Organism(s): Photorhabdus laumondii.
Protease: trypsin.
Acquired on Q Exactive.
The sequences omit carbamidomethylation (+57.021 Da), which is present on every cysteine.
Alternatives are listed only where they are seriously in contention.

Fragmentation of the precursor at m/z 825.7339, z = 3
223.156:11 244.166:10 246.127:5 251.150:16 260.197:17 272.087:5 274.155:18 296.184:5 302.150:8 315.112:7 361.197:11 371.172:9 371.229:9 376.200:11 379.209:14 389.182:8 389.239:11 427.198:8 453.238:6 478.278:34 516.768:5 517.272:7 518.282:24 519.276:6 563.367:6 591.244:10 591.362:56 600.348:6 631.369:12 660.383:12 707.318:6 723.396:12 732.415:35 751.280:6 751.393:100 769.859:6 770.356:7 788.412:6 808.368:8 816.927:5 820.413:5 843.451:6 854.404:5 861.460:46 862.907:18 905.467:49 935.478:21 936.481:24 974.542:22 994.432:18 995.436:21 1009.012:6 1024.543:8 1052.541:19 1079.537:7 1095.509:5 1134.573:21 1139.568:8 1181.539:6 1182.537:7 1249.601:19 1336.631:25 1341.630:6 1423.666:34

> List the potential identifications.
HIQVLCPGFSSDCLETLEEIK
Est. probability: 0.99

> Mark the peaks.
{"b6": 751.393, "b5": 591.362, "b8": 905.467, "y7": 861.460, "y6": 732.415, "b4": 478.278, "y12": 1423.666, "y11": 1336.631, "y4": 518.282, "y8": 974.542, "y9": 1134.573, "y10": 1249.601, "b9": 1052.541, "y15++": 862.907, "y2": 260.197, "b2": 251.150, "b3": 379.209, "y5": 631.369, "a6": 723.396, "b3-H2O": 361.197, "a2": 223.156, "b6++": 376.200, "y3": 389.239, "int. PGFSSD": 591.244, "y3-H2O": 371.229, "int. LCP": 371.172, "int. PGFS": 389.182, "a9": 1024.543, "int. PGF": 302.150, "b10": 1139.568, "int. CPG": 315.112, "y7-H2O": 843.451, "a5": 563.367, "b8++": 453.238, "b12": 1341.630, "b5++": 296.184}
Probable second peptide in the scan: FLLHYNFPPYSVGETGMMGSPK, 3+, precursor 824.73. Ions: y2 244.166, y7 707.318, b6 788.412, y8 808.368, b7 935.478, y10 994.432